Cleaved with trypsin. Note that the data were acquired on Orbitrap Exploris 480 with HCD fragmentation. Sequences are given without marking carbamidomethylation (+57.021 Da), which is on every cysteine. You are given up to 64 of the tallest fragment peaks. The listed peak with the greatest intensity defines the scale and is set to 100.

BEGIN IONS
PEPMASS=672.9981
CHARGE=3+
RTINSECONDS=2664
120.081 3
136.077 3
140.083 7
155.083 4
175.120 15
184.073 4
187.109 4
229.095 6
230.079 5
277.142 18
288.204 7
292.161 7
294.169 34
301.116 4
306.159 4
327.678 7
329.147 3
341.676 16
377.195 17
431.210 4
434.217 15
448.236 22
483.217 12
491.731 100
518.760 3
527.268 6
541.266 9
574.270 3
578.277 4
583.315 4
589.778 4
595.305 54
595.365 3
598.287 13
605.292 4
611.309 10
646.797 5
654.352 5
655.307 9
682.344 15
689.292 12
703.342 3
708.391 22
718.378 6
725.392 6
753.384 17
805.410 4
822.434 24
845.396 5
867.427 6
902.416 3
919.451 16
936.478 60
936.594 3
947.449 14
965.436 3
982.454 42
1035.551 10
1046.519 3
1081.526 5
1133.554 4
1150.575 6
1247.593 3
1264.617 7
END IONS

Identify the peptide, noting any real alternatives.
HRPGYAANDVNNLFCLR
ID confidence: secure, 99%
Not ruled out: n/a

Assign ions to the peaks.
175.12: y1+
288.20: y2+
595.31: y4+
708.39: y5+
822.43: y6+
936.48: y7+
1035.55: y8+
1150.58: y9+
1264.62: y10+
294.17: b2+
611.31: b5+
306.16: b5++
682.34: b6+
341.68: b6++
753.38: b7+
377.20: b7++
867.43: b8+
434.22: b8++
982.45: b9+
491.73: b9++
1081.53: b10+
541.27: b10++
598.29: b11++
655.31: b12++
578.28: y4-NH3+
805.41: y6-NH3+
919.45: y7-NH3+
1133.55: y9-NH3+
1247.59: y10-NH3+
277.14: b2-NH3+
187.11: b3-H2O++
965.44: b9-NH3+
483.22: b9-NH3++
589.78: b11-NH3++
646.80: b12-NH3++
703.34: b13-NH3++
583.32: a5+
654.35: a6+
725.39: a7+
155.08: internal PG
229.10: internal NN
230.08: internal ND
301.12: internal AND
329.15: internal NDV
574.27: internal PGYAAN
120.08: F immonium
136.08: Y immonium

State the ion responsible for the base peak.
Ion: b9++. m/z: 491.731. Corresponds to the first 9 residues (HRPGYAAND), charge 2+.